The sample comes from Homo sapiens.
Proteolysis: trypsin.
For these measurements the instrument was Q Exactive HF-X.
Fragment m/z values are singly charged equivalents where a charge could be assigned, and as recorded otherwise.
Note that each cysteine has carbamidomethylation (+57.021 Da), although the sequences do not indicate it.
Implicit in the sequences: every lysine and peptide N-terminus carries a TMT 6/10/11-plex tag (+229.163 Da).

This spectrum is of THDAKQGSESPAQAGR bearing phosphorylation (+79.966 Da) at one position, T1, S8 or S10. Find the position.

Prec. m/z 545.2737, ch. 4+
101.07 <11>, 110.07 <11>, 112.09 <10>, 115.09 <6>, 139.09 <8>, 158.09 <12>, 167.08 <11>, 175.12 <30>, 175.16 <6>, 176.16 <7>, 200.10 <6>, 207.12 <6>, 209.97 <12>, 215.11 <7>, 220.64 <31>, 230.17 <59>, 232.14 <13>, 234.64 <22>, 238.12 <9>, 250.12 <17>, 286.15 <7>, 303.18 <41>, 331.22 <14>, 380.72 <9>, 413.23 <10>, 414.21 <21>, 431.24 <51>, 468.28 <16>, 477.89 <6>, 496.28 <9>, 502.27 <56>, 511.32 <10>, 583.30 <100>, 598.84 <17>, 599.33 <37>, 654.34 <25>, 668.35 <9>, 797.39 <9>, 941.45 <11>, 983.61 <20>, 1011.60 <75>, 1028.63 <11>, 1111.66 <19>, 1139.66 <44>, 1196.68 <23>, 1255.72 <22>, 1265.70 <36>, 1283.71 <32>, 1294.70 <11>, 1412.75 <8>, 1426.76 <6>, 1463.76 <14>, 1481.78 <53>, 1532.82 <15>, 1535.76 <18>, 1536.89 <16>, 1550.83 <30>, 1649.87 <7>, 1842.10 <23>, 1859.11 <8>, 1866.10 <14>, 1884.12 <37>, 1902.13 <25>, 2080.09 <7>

It is on S10, making the peptide THDAKQGSES[Phospho]PAQAGR. There is a fit between b8 at 1283.71 and b9 at 1412.75 and S10, and none between b8 at 1283.71 and b9 at 1412.75 and S8. S10 accounts for b3 at 583.30, b5 at 1011.60 and b6 at 1139.66, which T1 cannot do.

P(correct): 0.99
Peaks accounted for:
immonium Q	101.07
immonium H	110.07
immonium R-NH3	112.09
y1-NH3	158.09
y1	175.12
internal-AQ	200.10
y2-NH3	215.11
cleaved tag	230.17
y2	232.14
b2^2+	234.64
y3-NH3	286.15
y3	303.18
b1	331.22
y4-H2O	413.23
y4-NH3	414.21
y4	431.24
b2	468.28
y5	502.27
b3	583.30
b7^2+	598.84
y6	599.33
b4	654.34
y7-H3PO4	668.35
y8-H3PO4	797.39
y10-H3PO4	941.45
a5	983.61
b5	1011.60
a6	1111.66
b6	1139.66
b7	1196.68
a8	1255.72
b8-H2O	1265.70
b8	1283.71
b9	1412.75
y12-H3PO4	1426.76
b10-H3PO4	1481.78
b12-H3PO4	1649.87